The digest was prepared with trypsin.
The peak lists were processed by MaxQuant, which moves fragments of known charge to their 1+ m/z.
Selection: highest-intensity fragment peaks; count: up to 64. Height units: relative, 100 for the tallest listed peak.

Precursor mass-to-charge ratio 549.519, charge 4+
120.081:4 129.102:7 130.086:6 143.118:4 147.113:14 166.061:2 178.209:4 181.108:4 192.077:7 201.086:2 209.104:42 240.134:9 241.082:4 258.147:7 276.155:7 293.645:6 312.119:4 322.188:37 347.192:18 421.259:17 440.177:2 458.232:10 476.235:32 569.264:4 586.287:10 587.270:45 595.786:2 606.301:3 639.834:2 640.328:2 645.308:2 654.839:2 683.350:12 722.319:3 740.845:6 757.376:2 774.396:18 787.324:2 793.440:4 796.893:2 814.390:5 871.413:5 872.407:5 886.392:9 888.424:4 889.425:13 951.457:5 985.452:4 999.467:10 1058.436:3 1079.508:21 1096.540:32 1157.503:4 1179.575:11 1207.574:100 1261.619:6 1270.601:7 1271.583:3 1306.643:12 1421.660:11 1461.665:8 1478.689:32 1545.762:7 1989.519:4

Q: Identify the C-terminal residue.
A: The residue is lysine (K).

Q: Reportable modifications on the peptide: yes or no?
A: Modifications to report: none.

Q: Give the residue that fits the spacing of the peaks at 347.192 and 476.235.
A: Peak-to-peak difference 129.043; matches glutamate (E), residue mass 129.043.

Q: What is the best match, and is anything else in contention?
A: AHLVFDMHQQVDGLQEAEK, very strong, 99%

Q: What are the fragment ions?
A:
1207.574  b10
587.270  y5-NH3
209.104  b2
322.188  b3
1478.689  b13
476.235  y4
1079.508  b9
347.192  y3
774.396  y7
421.259  b4
147.113  y1
889.425  y8
1306.643  b11
683.350  b6
1179.575  a10
1421.660  b12
586.287  y5-H2O
1461.665  b13-NH3
258.147  y2-H2O
129.102  y1-H2O
276.155  y2
293.645  y5-H2O^2+
130.086  y1-NH3
951.457  b8
814.390  b7
872.407  y8-NH3
871.413  y8-H2O
181.108  a2
120.081  Imm-F
201.086  internal-EA
645.308  b11-NH3^2+
757.376  y7-NH3

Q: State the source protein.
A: Adenylosuccinate synthetase (LOC118275336, A0A2H1W6Y8, Spodoptera frugiperda), residues 136 to 154; it is shared, with other genes numbering 2.

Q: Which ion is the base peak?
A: The peak at m/z 1207.574 comes from b10, that is, the first 10 residues (AHLVFDMHQQ), charge 1+.